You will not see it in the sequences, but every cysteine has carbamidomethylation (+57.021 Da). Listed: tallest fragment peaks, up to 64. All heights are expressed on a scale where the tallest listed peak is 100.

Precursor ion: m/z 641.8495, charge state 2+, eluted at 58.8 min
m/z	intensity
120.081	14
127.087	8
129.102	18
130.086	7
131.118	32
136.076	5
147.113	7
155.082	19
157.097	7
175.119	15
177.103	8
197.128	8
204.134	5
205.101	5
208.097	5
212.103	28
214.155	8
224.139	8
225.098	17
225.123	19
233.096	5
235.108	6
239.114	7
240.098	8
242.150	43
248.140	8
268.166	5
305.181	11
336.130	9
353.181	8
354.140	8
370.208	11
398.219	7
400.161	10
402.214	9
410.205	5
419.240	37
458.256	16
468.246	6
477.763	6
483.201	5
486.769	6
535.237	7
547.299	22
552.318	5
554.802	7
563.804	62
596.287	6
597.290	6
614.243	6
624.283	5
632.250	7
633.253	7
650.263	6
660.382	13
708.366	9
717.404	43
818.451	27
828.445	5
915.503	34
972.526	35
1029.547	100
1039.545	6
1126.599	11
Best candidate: (+43.01)-LPGGPTGLQPFR
Reliability: secure
Not ruled out: none
Mods: carbamylation on the N-terminus
Monoisotopic mass: 1281.6830 Da
Precursor error: +1.2 ppm
Backbone bonds with an ion: 10 of 11
Measured neutral mass: 1281.684 Da
Residues the ladder does not order: P10-F11
Matched peaks: 1029.547 -> y10, 563.804 -> y11²⁺, 717.404 -> y6, 242.150 -> int LQ, 419.240 -> y3, 972.526 -> y9, 915.503 -> y8, 212.103 -> int PGG, 818.451 -> y7, 547.299 -> y4, 155.082 -> int PG, 129.102 -> a1, 458.256 -> y8²⁺, 175.119 -> y1, 120.081 -> F immonium, 660.382 -> y5, 1126.599 -> y11, 402.214 -> y3-NH3, 127.087 -> int PG-CO, 214.155 -> int LQ-CO, 157.097 -> b1, 554.802 -> y11-H2O²⁺, 486.769 -> y9²⁺, 477.763 -> y9-H2O²⁺, 410.205 -> int PGGPT

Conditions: Source species: Homo sapiens. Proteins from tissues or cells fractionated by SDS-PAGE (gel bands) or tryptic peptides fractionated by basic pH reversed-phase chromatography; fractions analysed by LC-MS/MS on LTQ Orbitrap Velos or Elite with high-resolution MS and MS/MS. Experimental condition: clinical group: histologically normal; time: adult; material: monocytes; extract: basic reversed-phase peptide fractionation; method: basic reversed-phase fractionation, LTQ Orbitrap Elite; fraction: 19. Digested with trypsin. The data were collected using HCD fragmentation.